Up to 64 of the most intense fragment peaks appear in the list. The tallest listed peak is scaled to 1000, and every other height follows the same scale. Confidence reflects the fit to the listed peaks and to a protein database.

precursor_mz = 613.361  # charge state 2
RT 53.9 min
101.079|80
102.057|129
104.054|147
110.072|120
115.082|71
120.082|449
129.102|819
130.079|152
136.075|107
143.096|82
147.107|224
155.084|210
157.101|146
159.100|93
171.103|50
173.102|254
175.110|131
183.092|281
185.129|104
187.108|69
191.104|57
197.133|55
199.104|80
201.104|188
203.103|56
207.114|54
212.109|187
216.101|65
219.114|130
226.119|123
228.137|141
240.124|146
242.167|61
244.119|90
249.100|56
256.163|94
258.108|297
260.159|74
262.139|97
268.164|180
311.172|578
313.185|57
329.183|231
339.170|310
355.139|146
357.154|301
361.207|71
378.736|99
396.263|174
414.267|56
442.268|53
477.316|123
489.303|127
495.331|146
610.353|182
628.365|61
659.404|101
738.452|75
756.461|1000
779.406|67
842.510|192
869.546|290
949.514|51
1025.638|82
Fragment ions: y7 (756.461) | y1-H2O (129.102) | b4-H2O (339.170) | b3 (258.108) | y8 (869.546) | int(PGIKVD) (610.353) | int(LPG) (268.164) | int(PGIK) (396.263) | int(PGIKV) (495.331) | y4 (489.303) | y6 (659.404) | y7^2 (378.736) | y2 (262.139) | y10 (1025.638) | y7-H2O (738.452) | y3 (361.207)
Candidate: EAGVLPGIKVDK [99%]
Share of listed intensity explained: 39%
Cleavages seen: 8 of 11
Neutral mass: 1224.707 Da
Residues the ladder does not order: E1-A2, G7-I8, D11-K12

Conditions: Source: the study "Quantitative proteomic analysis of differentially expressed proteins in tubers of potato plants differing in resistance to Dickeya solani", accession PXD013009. Organism(s): Solanum tuberosum. Sample conditions: material: tuber tissue. Protease: trypsin. Instrument of acquisition: Q Exactive.